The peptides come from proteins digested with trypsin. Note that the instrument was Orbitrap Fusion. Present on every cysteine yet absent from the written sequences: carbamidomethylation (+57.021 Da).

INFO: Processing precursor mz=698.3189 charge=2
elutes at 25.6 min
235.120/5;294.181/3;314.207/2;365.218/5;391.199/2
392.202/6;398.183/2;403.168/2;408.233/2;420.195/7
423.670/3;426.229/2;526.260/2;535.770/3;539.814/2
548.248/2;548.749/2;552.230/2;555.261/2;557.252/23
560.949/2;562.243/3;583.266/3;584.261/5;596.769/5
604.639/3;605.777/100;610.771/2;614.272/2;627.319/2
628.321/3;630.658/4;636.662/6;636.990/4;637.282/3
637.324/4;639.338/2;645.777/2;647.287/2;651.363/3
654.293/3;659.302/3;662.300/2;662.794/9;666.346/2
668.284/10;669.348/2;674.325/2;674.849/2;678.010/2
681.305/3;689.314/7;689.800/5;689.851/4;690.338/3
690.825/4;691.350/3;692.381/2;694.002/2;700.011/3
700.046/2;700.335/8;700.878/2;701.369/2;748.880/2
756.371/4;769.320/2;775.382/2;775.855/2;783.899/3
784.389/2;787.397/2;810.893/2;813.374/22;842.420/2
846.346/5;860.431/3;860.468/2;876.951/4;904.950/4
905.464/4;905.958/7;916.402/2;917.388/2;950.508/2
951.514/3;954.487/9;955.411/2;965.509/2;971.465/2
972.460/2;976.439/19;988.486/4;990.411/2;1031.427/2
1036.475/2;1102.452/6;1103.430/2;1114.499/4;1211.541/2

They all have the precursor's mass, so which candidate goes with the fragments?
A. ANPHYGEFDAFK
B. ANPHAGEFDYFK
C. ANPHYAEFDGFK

A, i.e. ANPHYGEFDAFK. Matched b and y ion counts: 15 for A, 8 for B and 10 for C.

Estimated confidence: 0.99
Ion assignments: int. PH (235.120) | y2 (294.181) | y3 (365.218) | a4 (392.202) | y7-18^2 (398.183) | b4-17 (403.168) | b4 (420.195) | y9-18^2 (548.248) | y9-17^2 (548.749) | y9^2 (557.252) | b5 (583.266) | y10-18^2 (596.769) | y10^2 (605.777) | y5 (627.319) | y11-17^2 (654.293) | y11^2 (662.794) | precursor-18^2 (689.314) | precursor-17^2 (689.800) | y6 (756.371) | b7 (769.320) | y7 (813.374) | b8 (916.402) | y8 (976.439) | b9 (1031.427) | b10 (1102.452)